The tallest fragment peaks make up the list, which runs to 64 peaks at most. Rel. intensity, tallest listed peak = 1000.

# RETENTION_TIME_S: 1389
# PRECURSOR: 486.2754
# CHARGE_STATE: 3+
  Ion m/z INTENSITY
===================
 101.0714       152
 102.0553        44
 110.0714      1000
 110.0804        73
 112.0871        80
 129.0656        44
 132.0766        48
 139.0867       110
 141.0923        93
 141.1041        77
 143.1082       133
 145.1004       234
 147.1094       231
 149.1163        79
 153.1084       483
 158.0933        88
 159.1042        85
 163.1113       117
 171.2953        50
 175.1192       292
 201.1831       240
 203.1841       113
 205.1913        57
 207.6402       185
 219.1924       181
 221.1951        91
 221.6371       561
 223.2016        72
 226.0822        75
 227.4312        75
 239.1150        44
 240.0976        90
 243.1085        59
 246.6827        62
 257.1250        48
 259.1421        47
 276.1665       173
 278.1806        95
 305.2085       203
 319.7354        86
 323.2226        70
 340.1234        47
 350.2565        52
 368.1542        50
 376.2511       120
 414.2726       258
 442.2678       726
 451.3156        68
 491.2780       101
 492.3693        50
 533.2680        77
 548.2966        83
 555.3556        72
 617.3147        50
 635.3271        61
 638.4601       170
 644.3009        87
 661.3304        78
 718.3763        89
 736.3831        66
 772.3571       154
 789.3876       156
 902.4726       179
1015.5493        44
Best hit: (+304.21)-HILQQQETR
Certainty: 0.99
PTMs: an iTRAQ 8-plex tag on the N-terminus | Elemental formula: C55[13C]7H105N20[15N]O19 | Monoisotopic mass: 1455.8101 Da | Error: -3.9 ppm | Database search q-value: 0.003 | Organism: Capra hircus | Observed mass: 1455.804 Da | Order not shown by the fragments: Q6-E7
Assigned peaks: 101.0714: immonium Q, 102.0553: immonium E, 110.0714: immonium H, 112.0871: immonium R-NH3, 158.0933: y1-NH3, 175.1192: y1, 221.6371: b1++, 257.1250: internal QQ, 259.1421: y2-NH3, 276.1665: y2, 278.1806: b2++, 414.2726: a1, 442.2678: b1, 533.2680: y4, 555.3556: b2, 644.3009: y5-NH3, 661.3304: y5, 772.3571: y6-NH3, 789.3876: y6, 902.4726: y7, 1015.5493: y8

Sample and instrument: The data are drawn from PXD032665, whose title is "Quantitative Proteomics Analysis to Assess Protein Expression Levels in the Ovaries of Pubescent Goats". The material is from Capra hircus. Recorded for this sample: strain: Anhui white goat; material: ovary; itraq mix: prepubertal and pubertal ovaries. Protease: trypsin. MS instrument: Q Exactive HF.